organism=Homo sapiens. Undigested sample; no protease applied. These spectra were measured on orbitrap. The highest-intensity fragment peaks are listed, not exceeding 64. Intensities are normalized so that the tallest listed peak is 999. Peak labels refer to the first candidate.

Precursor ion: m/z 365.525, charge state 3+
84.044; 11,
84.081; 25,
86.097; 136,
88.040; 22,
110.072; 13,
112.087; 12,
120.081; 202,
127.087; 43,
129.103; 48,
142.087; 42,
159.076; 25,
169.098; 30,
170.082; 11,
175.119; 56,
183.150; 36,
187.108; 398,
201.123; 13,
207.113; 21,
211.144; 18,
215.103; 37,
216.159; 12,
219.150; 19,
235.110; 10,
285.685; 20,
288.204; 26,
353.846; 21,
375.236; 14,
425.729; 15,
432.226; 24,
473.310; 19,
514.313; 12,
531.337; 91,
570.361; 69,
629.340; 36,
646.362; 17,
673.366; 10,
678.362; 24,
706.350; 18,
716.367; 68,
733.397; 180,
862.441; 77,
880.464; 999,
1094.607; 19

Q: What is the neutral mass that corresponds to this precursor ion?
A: The value is 1093.553 Da, the product of (m/z − 1.00728) and 3.

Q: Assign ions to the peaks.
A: imm. L/I = 86.097, a1 = 88.040, imm. R-NH3 = 112.087, imm. F = 120.081, y1 = 175.119, a2 = 187.108, internal SL = 201.123, internal FS-CO = 207.113, b2 = 215.103, internal FS = 235.110, y2 = 288.204, y3 = 375.236, y7-NH3(2+) = 432.226, y4-NH3 = 514.313, y4 = 531.337, y5-NH3 = 629.340, y5 = 646.362, y6-NH3 = 716.367, y6 = 733.397, y7 = 880.464

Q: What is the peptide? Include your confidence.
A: DVFSDRSLR (prob. 99%)

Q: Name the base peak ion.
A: The m/z 880.464 peak is y7, meaning the last 7 residues (FSDRSLR), charge 1+.